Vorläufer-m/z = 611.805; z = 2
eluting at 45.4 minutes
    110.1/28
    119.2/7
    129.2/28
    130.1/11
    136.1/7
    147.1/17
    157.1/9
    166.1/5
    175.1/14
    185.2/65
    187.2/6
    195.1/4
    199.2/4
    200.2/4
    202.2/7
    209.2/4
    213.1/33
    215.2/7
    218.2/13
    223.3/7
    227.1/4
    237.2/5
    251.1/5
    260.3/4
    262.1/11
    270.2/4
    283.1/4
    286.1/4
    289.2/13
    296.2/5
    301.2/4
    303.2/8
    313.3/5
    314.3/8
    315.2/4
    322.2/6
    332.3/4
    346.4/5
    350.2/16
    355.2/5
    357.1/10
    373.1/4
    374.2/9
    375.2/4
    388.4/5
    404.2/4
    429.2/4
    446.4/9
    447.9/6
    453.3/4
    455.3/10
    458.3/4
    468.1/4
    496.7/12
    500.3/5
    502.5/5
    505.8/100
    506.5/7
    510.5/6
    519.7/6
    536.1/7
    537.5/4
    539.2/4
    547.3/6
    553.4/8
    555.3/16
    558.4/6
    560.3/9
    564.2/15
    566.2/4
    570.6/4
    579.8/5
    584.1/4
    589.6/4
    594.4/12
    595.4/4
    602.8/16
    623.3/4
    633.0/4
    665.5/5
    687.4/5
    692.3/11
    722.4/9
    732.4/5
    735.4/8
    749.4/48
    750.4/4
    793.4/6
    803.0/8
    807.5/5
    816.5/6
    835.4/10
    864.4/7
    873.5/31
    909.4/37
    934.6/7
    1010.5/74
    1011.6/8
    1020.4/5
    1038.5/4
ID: VLTC(cam)GQW(kyn)AQR, high, 90%
Modified residues: carbamidomethylation on C4 and oxidation to kynurenine on W7
Monoisotopic mass: 1221.5924 Da
Intensity explained: 48%
Bonds covered: 8 of 9
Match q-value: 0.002
Precursor neutral mass: 1221.595 Da
Residues whose order the peaks leave open: V1-L2
Labelled peaks: 157.1 = y1-H2O+ | 175.1 = y1+ | 185.2 = a2+ | 195.1 = b2-H2O+ | 213.1 = b2+ | 296.2 = b3-H2O+ | 303.2 = y2+ | 314.3 = b3+ | 357.1 = y3-NH3+ | 374.2 = y3+ | 455.3 = y7++ | 496.7 = y8-H2O++ | 505.8 = y8++ | 564.2 = y4+ | 602.8 = prec-H2O++ | 692.3 = y5+ | 749.4 = y6+ | 750.4 = y6+ iso1 | 909.4 = y7+ | 1010.5 = y8+ | 1011.6 = y8+ iso1 | 1020.4 = a9+

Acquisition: organism=Salmonella phage SPN3US. Sample conditions: material: cells; medium: M9CA medium with glucose. The proteins underwent trypsin digestion. Note that the instrument was Orbitrap Fusion Lumos. Low-resolution MS/MS; allow 0.5 m/z on fragment masses.